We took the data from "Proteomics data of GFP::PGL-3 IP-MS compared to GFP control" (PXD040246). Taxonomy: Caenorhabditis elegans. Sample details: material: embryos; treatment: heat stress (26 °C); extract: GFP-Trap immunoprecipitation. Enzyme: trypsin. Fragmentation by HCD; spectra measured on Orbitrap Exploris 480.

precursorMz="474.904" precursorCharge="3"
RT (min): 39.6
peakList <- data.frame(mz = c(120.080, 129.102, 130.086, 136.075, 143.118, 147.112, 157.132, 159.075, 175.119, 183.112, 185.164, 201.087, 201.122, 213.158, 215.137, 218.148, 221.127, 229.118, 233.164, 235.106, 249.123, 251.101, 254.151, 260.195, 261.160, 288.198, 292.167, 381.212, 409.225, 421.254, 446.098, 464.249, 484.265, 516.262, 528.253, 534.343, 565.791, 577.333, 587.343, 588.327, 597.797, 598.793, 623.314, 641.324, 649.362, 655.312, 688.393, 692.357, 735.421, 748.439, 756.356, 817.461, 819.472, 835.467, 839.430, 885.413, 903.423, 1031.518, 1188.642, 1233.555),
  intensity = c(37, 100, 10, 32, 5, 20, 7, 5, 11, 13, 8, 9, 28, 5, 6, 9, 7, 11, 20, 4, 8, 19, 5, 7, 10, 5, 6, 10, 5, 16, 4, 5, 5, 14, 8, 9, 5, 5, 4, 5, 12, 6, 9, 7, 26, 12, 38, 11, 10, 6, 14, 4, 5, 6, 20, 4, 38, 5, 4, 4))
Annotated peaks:
- 147.11: y1 +K
- 218.15: y2 +A
- 381.21: y3 +Y
- 528.25: y4 +M(ox)
- 641.32: y5 +L
- 756.36: y6 +D
- 903.42: y7 +F
- 1031.52: y8 +K
- 516.26: y8(2+)
- 597.80: y9(2+) +Y
- 655.31: y10(2+) +D
- 229.12: b2 +LD
- 129.10: y1-H2O
- 130.09: y1-NH3
- 464.25: y4-CH4SO
- 577.33: y5-CH4SO
- 692.36: y6-CH4SO
- 839.43: y7-CH4SO
- 885.41: y7-H2O
- 484.27: y8-CH4SO(2+)
- 565.79: y9-CH4SO(2+)
- 201.12: a2
- 120.08: Imm-F
- 136.08: Imm-Y
Proposed sequence: LDYKFDLM(ox)YAK (prob. 99%)
Mods: oxidation on M8
Chemical formula: C67H99N13O19S
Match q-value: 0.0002
Stretches of unproven order: none